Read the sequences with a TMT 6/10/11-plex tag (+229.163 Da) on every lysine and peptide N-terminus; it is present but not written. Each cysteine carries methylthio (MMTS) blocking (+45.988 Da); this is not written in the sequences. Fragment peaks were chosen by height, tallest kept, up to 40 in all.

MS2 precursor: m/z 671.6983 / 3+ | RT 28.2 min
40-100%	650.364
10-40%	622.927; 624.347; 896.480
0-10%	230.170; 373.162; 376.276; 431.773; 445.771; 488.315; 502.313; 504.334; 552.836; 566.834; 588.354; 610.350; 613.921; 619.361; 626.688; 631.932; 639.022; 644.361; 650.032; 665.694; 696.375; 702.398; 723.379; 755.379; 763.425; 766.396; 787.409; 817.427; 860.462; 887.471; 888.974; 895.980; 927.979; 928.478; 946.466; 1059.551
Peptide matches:
#1 SSKELEDM[Oxidation]N[Deamidated]QK, probability 98%
Modified residues: oxidation on M8 and deamidation on N9; Calculated mass: 2012.0705 Da; Mass error: +1.3 ppm; Matched intensity: 61%; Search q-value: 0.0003; Neutral mass: 2012.073 Da; Order not fixed by the main ion series: S1-E4
Annotation:
mz,ion
230.170,whole tag
376.276,y1
445.771,b4++
502.313,b5++
504.334,y2
566.834,b6++
619.361,y3
624.347,b7++
650.364,p-CH4SO+++
665.694,p-H2O+++
702.398,y4-CH4SO
755.379,b9++
766.396,y4
817.427,y5-CH4SO
946.466,y6-CH4SO
1059.551,y7-CH4SO

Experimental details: Material from Mus musculus was analysed. Sample conditions: strain: C57BL/6J; material: quadriceps muscle; extract: TiO2 phosphopeptide enrichment (acetyl-lysine flow-through); sex: male; mixed groups: young, aged, aged + Corylin, pooled reference. The digesting enzyme was trypsin. Spectra from Orbitrap Fusion Lumos.